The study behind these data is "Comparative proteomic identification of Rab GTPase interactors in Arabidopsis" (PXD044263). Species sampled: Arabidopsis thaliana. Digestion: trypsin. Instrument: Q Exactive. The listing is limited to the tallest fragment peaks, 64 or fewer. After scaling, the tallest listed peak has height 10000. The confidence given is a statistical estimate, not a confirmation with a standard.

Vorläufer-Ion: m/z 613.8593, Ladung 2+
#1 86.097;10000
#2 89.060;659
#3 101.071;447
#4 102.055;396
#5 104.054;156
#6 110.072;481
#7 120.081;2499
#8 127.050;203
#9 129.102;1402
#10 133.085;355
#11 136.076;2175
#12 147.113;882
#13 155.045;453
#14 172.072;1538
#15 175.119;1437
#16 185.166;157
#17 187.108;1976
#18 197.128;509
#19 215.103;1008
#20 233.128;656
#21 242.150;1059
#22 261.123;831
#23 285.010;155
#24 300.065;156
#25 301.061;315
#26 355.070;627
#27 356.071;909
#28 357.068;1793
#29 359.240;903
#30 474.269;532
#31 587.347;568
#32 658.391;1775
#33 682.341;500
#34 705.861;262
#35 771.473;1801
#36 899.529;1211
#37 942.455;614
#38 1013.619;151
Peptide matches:
* DVIQLALDLAR | near certain, 99%
Modifications: none
Calculated mass: 1225.7030 Da
Backbone bonds with an ion: 8 of 10
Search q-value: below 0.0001
Neutral mass: 1225.704 Da
Peak assignments: [(86.097, "immonium L/I"), (101.071, "immonium Q"), (175.119, "y1"), (187.108, "a2"), (215.103, "b2"), (242.150, "int IQ"), (359.240, "y3"), (474.269, "y4"), (587.347, "y5"), (658.391, "y6"), (771.473, "y7"), (899.529, "y8")]